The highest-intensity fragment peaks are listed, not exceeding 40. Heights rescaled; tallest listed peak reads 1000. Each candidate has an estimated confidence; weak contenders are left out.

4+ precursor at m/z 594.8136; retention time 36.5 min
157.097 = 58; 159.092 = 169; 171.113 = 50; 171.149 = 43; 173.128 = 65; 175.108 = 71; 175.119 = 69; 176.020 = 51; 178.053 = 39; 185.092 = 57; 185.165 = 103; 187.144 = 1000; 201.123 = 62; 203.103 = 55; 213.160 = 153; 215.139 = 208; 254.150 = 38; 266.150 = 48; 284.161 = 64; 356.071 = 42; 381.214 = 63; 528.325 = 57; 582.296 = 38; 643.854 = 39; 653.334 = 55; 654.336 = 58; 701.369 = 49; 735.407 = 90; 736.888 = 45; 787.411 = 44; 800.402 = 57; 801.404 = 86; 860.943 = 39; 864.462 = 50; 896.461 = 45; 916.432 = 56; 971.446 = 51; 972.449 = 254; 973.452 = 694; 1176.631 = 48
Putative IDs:
- TTPSVVAFTADGERLVGM(ox)PAK(cam)R	35%
Assignments:
157.097 = 58 "?"; 159.092 = 169 "?"; 171.113 = 50 "?"; 171.149 = 43 "?"; 173.128 = 65 "?"; 175.108 = 71 "a2"; 175.119 = 69 "y1"; 176.020 = 51 "?"; 178.053 = 39 "?"; 185.092 = 57 "b2-H2O"; 185.165 = 103 "?"; 187.144 = 1000 "?"; 201.123 = 62 "?"; 203.103 = 55 "b2"; 213.160 = 153 "?"; 215.139 = 208 "?"; 254.150 = 38 "?"; 266.150 = 48 "?"; 284.161 = 64 "?"; 356.071 = 42 "?"; 381.214 = 63 "?"; 528.325 = 57 "y4"; 582.296 = 38 "?"; 643.854 = 39 "y11(2+)"; 653.334 = 55 "?"; 654.336 = 58 "?"; 701.369 = 49 "y12(2+)"; 735.407 = 90 "?"; 736.888 = 45 "y13(2+)"; 787.411 = 44 "y14(2+)"; 800.402 = 57 "?"; 801.404 = 86 "?"; 860.943 = 39 "y15(2+)"; 864.462 = 50 "y16-CH4SO(2+)"; 896.461 = 45 "y16(2+)"; 916.432 = 56 "?"; 971.446 = 51 "?"; 972.449 = 254 "?"; 973.452 = 694 "?"; 1176.631 = 48 "?"

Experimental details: Sample origin: Homo sapiens. Conditions of this sample: strain: HEK293T expressing RUNX1-Clu-Myc; genotype: overexpression of RUNX1-Clu-Myc; treatment: MG132 then Lanatoside C; dose: MG132 5 µM; time: MG132 1 h, then Lanatoside C 6 h. The sample was digested using trypsin. Spectra were acquired by HCD fragmentation; the instrument was Orbitrap Fusion Lumos.